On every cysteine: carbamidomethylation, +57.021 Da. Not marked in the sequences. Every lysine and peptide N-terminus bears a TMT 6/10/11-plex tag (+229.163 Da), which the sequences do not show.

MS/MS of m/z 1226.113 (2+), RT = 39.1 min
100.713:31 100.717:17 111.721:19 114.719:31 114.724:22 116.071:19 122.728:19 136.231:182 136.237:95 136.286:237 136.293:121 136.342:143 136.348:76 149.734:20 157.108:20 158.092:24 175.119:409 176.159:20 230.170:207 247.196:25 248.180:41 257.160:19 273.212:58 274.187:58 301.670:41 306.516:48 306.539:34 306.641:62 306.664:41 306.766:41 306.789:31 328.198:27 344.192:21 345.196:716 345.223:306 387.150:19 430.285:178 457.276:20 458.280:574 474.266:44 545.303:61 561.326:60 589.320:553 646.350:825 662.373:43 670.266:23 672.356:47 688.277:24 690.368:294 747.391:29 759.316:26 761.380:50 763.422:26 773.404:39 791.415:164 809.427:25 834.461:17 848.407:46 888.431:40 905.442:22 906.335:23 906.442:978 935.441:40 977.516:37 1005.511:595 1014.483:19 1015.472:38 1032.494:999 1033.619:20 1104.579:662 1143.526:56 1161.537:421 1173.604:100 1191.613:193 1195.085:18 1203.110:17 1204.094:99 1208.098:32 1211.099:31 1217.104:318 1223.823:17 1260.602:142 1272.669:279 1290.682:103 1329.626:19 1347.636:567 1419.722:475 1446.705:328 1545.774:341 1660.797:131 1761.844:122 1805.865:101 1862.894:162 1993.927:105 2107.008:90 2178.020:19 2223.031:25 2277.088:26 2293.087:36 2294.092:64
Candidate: DIMTTDVVSVEPSSDTAEAVR
Posterior probability: 99%
PTMs: only the fixed ones | Molecular formula: C99[13C]4H172N25[15N]O40S | Bond coverage: 20 of 20 | Organism: Oceanidesulfovibrio marinus | Measured neutral mass: 2450.211 Da | Residues the ladder does not order: none
Peak labels: 157.11 [y1-18], 158.09 [y1-17], 175.12 [y1], 230.17 [cleaved tag], 257.16 [y2-17], 274.19 [y2], 328.20 [y3-17], 345.20 [b1], 345.22 [y3], 387.15 [internal PSSD], 430.29 [a2], 458.28 [b2], 474.27 [y4], 545.30 [y5], 561.33 [a3], 589.32 [b3], 646.35 [y6], 662.37 [a4], 672.36 [b4-18], 690.37 [b4], 761.38 [y7], 763.42 [a5], 791.42 [b5], 848.41 [y8], 888.43 [b6-18], 906.44 [b6], 935.44 [y9], 977.52 [a7], 1005.51 [b7], 1014.48 [y10-18], 1015.47 [y10-17], 1032.49 [y10], 1104.58 [b8], 1143.53 [y11-18], 1161.54 [y11], 1173.60 [b9-18], 1191.61 [b9], 1217.10 [prec-18^2], 1260.60 [y12], 1272.67 [b10-18], 1290.68 [b10], 1329.63 [y13-18], 1347.64 [y13], 1419.72 [b11], 1446.71 [y14], 1545.77 [y15], 1660.80 [y16], 1761.84 [y17], 1805.87 [b15], 1862.89 [y18], 1993.93 [y19], 2107.01 [b18], 2178.02 [b19], 2277.09 [b20]

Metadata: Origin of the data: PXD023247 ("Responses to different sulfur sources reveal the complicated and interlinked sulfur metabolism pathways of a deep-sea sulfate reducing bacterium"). organism=Oceanidesulfovibrio marinus. enzyme=trypsin. Instrument = Q Exactive Plus; fragmentation = HCD.